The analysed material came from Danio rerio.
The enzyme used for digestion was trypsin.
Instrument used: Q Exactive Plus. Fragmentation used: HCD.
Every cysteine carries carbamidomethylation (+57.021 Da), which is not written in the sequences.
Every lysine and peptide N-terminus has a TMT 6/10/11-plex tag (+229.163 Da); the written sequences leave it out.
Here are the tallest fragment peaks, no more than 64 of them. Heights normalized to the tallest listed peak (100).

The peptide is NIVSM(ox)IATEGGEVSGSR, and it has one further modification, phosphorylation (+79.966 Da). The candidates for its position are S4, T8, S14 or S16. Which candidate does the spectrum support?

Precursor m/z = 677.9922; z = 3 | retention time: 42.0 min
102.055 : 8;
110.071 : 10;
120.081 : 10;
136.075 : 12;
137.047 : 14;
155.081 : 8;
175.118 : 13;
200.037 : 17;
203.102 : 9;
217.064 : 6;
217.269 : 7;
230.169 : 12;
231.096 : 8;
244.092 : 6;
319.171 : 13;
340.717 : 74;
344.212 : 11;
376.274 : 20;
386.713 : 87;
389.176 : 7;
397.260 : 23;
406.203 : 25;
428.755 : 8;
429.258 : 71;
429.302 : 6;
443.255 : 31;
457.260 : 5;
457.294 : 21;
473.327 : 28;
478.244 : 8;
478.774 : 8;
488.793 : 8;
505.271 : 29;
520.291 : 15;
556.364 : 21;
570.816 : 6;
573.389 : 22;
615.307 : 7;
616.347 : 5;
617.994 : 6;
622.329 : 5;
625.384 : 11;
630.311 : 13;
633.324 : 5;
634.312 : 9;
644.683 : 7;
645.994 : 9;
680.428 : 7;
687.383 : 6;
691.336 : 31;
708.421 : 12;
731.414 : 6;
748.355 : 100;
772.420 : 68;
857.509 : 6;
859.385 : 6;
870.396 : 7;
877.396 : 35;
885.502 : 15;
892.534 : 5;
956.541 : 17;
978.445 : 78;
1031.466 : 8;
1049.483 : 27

Supporting ion data: b5 at 870.396, y10 at 978.445 and y11 at 1049.483. Fit: S4, not T8. Looking at y8 at 748.355, y9 at 877.396 and y10 at 978.445, the match is with S4, not with S14. The fragment evidence, y8 at 748.355, y9 at 877.396 and y10 at 978.445, agrees with S4 but not with S16. Site: S4. Peptide: NIVS(ph)M(ox)IATEGGEVSGSR.

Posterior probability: 0.99
Peaks accounted for: 175.118 y1 | 319.171 y3 | 406.203 y4 | 505.271 y5 | 634.312 y6 | 691.336 y7 | 748.355 y8 | 877.396 y9 | 978.445 y10 | 1049.483 y11 | 344.212 b1 | 457.294 b2 | 556.364 b3 | 870.396 b5 | 389.176 y4-NH3 | 859.385 y9-H2O | 1031.466 y11-H2O | 625.384 b4-H3PO4 | 772.420 b5-H3PO4 | 885.502 b6-H3PO4 | 956.541 b7-H3PO4 | 429.302 a2 | 203.102 int TE-CO | 231.096 int TE | 244.092 int EGG | 102.055 Imm-E | 230.169 tag ion